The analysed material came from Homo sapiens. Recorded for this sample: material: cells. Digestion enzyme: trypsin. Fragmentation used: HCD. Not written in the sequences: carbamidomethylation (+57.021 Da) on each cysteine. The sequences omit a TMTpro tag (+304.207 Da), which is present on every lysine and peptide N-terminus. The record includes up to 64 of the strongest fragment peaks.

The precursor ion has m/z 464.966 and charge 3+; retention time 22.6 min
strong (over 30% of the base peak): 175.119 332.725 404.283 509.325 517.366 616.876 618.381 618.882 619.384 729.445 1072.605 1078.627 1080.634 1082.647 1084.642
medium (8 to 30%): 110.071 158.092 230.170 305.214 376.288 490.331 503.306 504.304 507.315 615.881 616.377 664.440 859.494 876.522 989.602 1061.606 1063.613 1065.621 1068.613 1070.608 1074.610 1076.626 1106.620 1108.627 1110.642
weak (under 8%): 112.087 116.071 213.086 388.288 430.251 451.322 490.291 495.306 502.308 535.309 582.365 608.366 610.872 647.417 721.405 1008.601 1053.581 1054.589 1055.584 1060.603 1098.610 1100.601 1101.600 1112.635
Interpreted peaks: y1 +R = 175.119, y3 +GK = 664.440, y3^2 = 332.725, y5 +PD = 876.522, y6 +L = 989.602, y6^2 = 495.306, b1 +V = 404.283, b2 +L = 517.366, b4 +PD = 729.445, y1-NH3 = 158.092, y3-NH3 = 647.417, y5-NH3 = 859.494, y5-NH3^2 = 430.251, a1 = 376.288, imm. R-NH3 = 112.087, tag ion = 305.214
Hits:
* VLPDGKR | fairly confident, 85%
Modified residues: only the fixed ones; Elemental formula: C50[13C]14H111N13[15N]4O16; Theoretical neutral mass: 1391.8746 Da; Bond coverage: 4 of 6; Protein: Angio-associated migratory cell protein (AAMP, Q13685); Position in protein: 223-229; Protein's organism: Homo sapiens